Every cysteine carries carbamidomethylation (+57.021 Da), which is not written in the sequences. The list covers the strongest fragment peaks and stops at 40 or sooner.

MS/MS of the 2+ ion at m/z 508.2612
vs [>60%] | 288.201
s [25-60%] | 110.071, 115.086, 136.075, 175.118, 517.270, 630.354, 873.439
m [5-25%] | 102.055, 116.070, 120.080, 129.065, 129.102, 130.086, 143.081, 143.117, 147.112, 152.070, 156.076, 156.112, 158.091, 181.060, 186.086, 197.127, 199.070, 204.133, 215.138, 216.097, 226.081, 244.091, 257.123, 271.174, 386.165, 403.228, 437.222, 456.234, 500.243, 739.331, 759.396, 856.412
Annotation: 175.118 [y1], 288.201 [y2], 403.228 [y3], 517.270 [y4], 630.354 [y5], 759.396 [y6], 873.439 [y7], 437.222 [y7++], 143.081 [b2], 257.123 [b3], 386.165 [b4], 158.091 [y1-NH3], 271.174 [y2-NH3], 500.243 [y4-NH3], 856.412 [y7-NH3], 115.086 [a2], 186.086 [int. AN], 216.097 [int. NE-CO], 226.081 [int. NE-H2O], 244.091 [int. NE], 102.055 [imm. E]
Top candidate: AANELNDLR, probability 99%
PTMs: none
Molecular formula: C41H70N14O16
Theoretical neutral mass: 1014.5094 Da
Precursor mass error: -1.5 ppm
Backbone bonds with an ion: 7 of 8

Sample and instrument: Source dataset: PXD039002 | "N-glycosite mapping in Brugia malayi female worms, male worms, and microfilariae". Sample from Brugia malayi. The protease here was trypsin. Spectra from Q Exactive, fragmentation method HCD.